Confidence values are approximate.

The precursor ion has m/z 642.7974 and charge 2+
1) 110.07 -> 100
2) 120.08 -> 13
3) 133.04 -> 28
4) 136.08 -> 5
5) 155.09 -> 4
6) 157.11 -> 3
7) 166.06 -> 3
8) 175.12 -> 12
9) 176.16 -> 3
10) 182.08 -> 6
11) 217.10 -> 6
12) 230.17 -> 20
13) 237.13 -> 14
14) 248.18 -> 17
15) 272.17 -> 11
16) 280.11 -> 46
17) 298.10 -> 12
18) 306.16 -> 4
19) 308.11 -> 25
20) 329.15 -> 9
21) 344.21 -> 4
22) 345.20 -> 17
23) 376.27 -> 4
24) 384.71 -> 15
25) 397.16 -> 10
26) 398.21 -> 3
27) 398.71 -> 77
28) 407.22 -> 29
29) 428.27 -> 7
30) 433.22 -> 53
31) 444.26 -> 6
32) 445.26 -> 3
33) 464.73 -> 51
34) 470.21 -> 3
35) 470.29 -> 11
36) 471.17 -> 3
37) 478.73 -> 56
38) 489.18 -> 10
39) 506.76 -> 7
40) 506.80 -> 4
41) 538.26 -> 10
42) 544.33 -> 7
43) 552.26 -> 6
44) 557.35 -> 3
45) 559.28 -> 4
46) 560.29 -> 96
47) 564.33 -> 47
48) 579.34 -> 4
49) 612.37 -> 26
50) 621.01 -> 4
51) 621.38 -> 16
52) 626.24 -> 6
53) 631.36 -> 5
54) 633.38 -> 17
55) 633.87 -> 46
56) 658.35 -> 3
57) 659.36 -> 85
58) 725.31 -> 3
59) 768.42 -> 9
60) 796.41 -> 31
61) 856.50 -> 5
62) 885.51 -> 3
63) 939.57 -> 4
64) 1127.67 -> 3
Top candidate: [+229.1629]-NTDVHC[+57.0215]FY
Match confidence: 99%
PTMs: a TMT 6/10/11-plex tag on the N-terminus and carbamidomethylation on C6 | Monoisotopic mass: 1283.5808 Da | Precursor mass error: -0.4 ppm | Intensity explained: 59% | Backbone bonds with an ion: 7 of 7 | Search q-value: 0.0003 | Protein: ATP synthase subunit alpha (atpA, A0A6P1ZNI9) | Location: 188-195
Fragment ions: 110.07 (Imm-H), 120.08 (Imm-F), 133.04 (Imm-C(cam)), 136.08 (Imm-Y), 182.08 (y1), 230.17 (tag ion), 237.13 (int(VH)), 280.11 (int(C[+57.0215]F-CO)), 298.10 (int(HC[+57.0215])), 308.11 (int(C[+57.0215]F)), 329.15 (y2), 344.21 (b1), 397.16 (int(VHC[+57.0215])), 398.71 (b5++), 445.26 (b2), 470.21 (b6-NH3++), 471.17 (y3-H2O), 478.73 (b6++), 489.18 (y3), 552.26 (b7++), 560.29 (b3), 626.24 (y4), 631.36 (a4), 659.36 (b4), 725.31 (y5), 768.42 (a5), 796.41 (b5)

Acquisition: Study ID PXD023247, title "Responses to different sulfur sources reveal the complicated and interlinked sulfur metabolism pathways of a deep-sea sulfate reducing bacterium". The sample comes from Oceanidesulfovibrio marinus. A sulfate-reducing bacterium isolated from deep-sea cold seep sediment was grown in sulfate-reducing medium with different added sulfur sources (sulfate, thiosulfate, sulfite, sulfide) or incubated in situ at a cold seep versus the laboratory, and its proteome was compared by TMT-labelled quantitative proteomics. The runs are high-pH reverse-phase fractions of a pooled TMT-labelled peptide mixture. Recorded for this sample: run type: fraction series; strain: CS1; material: cells. The peptides result from digestion with trypsin. Instrument: Q Exactive Plus (fragmentation by HCD).